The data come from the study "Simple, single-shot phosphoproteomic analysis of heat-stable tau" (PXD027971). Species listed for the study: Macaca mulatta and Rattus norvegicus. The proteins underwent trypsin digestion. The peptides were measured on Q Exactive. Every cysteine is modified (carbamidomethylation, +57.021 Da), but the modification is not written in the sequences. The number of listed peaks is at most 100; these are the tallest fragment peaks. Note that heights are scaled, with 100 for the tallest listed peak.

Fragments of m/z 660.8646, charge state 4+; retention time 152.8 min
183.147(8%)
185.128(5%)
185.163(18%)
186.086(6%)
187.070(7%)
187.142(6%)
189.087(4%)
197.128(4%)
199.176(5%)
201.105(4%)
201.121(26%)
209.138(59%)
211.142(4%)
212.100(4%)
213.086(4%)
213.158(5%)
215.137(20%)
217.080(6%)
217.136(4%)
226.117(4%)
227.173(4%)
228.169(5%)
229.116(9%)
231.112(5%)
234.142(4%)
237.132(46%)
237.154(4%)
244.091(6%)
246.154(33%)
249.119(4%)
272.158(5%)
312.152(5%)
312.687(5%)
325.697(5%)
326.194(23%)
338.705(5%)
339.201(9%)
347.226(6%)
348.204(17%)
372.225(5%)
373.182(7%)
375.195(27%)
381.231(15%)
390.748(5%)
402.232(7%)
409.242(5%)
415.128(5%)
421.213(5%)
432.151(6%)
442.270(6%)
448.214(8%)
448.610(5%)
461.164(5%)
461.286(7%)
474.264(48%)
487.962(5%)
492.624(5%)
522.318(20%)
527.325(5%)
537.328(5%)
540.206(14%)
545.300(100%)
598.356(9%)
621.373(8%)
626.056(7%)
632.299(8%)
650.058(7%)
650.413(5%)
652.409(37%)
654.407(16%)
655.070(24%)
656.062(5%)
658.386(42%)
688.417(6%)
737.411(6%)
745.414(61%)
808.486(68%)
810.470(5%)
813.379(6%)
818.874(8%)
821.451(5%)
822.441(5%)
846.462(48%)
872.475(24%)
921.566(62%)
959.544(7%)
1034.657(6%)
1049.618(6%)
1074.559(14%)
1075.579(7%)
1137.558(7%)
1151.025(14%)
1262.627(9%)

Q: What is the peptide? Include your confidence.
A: TAVKPTPIILTDQGMDLTSLAVEAR
Match probability: 99%
Lower-ranked matches: none in contention

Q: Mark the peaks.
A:
545.300,y5
808.486,b8
921.566,b9
745.414,y7
846.462,y8
474.264,y4
658.386,y6
246.154,y2
375.195,y3
201.121,int(SL)
215.137,int(LT)
348.204,b7++
1074.559,y10
339.201,b7-H2O++
1262.627,y12
229.116,int(DL)
598.356,b6
183.147,int(PI-CO)
1075.579,b21-NH3++
461.286,b9++
959.544,y9
244.091,int(DQ)
186.086,int(QG)
432.151,int(DQGM)
1034.657,b10
187.142,int(LT-CO)
217.080,int(TD)
272.158,b3
185.128,int(LA)
228.169,int(VK)
409.242,int(PTPI)
189.087,int(TS)
227.173,int(II)
211.142,int(PI)
197.128,int(LT-H2O)

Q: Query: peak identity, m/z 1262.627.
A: The peak at m/z 1262.627 is y12: the last 12 residues (GMDLTSLAVEAR), charge 1+.

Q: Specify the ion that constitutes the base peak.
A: The m/z 545.300 peak is y5, meaning the last 5 residues (AVEAR), charge 1+.

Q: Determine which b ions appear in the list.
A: b3, b6, b7, b8, b9 and b10.

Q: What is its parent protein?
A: Protein bassoon (Bsn, O88778, Rattus norvegicus), residues 1661 to 1685 (not unique: other genes encoding it, 2).